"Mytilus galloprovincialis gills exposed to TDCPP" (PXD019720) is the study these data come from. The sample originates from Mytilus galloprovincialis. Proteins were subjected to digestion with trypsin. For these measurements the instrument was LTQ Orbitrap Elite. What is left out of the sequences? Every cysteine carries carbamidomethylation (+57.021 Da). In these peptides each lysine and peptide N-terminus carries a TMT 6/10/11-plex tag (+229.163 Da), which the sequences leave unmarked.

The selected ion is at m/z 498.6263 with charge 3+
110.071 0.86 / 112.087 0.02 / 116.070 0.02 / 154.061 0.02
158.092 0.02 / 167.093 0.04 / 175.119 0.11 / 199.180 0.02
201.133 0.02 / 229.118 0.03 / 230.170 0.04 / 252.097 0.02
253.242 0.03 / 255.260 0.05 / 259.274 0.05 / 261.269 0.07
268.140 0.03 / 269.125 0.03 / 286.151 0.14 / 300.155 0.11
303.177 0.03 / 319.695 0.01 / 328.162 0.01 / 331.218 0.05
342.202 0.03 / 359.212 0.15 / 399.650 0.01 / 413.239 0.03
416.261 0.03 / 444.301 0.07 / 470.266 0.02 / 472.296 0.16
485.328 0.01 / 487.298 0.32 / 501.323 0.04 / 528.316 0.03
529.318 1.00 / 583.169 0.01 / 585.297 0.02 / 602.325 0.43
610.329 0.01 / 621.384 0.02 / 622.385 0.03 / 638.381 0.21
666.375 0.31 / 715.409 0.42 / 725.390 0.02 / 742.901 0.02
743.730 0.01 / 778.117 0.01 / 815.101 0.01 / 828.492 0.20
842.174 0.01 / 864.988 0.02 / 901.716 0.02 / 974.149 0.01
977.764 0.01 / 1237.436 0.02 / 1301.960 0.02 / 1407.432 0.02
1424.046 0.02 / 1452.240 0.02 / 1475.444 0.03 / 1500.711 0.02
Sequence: EIGHLIDAIQR - very high
Modifications: only the fixed ones | Precursor mass error: +0.4 ppm | Intensity explained: 84% | Cleavages seen: 10 of 10 | Measured neutral mass: 1492.857 Da
Annotated peaks: 110.071 is imm H, 112.087 is imm R-NH3, 158.092 is y1-NH3, 175.119 is y1, 229.118 is internal ID, 230.170 is intact tag, 286.151 is y2-NH3, 300.155 is internal IDA, 303.177 is y2, 331.218 is a1, 342.202 is internal LID, 359.212 is b1, 413.239 is internal LIDA, 416.261 is y3, 444.301 is a2, 472.296 is b2, 487.298 is y4, 501.323 is a3, 529.318 is b3, 585.297 is y5-NH3, 602.325 is y5, 638.381 is a4, 666.375 is b4, 715.409 is y6, 828.492 is y7